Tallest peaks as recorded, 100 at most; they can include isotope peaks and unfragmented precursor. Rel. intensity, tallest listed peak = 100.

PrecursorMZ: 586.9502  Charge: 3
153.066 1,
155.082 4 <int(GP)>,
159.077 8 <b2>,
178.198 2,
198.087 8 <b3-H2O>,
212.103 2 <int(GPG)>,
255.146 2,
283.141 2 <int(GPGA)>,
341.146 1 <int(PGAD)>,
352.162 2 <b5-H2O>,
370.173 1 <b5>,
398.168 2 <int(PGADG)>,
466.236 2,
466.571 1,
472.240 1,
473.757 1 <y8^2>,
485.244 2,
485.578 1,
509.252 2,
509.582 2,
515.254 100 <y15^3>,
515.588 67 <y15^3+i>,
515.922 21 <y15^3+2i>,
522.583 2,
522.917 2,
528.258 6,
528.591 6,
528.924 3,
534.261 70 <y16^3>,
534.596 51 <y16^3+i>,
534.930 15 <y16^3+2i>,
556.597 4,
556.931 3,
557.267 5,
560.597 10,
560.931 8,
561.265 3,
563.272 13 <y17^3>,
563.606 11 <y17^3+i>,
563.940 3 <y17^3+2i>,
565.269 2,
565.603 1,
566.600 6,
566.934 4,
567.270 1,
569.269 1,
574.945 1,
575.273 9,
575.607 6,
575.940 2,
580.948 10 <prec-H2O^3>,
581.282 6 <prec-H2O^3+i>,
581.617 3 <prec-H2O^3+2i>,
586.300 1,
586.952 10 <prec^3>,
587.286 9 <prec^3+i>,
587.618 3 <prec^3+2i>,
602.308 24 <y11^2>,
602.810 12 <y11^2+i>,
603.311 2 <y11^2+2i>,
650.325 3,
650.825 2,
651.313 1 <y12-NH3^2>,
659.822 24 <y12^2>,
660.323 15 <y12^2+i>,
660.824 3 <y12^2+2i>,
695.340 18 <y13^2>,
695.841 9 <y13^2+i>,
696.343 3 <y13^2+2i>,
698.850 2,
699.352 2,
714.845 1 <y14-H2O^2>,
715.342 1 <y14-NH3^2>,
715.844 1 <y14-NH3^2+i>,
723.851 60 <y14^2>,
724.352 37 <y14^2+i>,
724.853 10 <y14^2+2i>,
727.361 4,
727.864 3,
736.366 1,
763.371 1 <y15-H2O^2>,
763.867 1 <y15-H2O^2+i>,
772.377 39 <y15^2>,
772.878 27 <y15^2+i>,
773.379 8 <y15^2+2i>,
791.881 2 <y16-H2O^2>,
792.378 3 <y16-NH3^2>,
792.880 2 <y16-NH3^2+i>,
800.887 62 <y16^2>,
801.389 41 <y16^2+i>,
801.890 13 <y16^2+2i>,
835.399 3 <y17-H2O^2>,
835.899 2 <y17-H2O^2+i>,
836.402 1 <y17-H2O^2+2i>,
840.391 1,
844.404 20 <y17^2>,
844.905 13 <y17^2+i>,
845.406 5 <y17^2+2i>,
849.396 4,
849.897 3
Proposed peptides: {"ASGPGADGAERTARKADE": "very likely"}
Mods: none | Precursor mass error: -0.3 ppm | Share of listed intensity explained: 87% | Backbone bonds with an ion: 8 of 17 | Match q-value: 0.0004 | Precursor neutral mass: 1757.829 Da | Residues whose order the peaks leave open: G8-E10, R11-E18

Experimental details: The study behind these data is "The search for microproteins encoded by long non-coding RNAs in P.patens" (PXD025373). Sample from Physcomitrium patens. Experimental condition: material: gametophore; extract: endogenous peptides. The samples were not digested with a protease. Fragmentation by HCD; spectra measured on Q Exactive HF.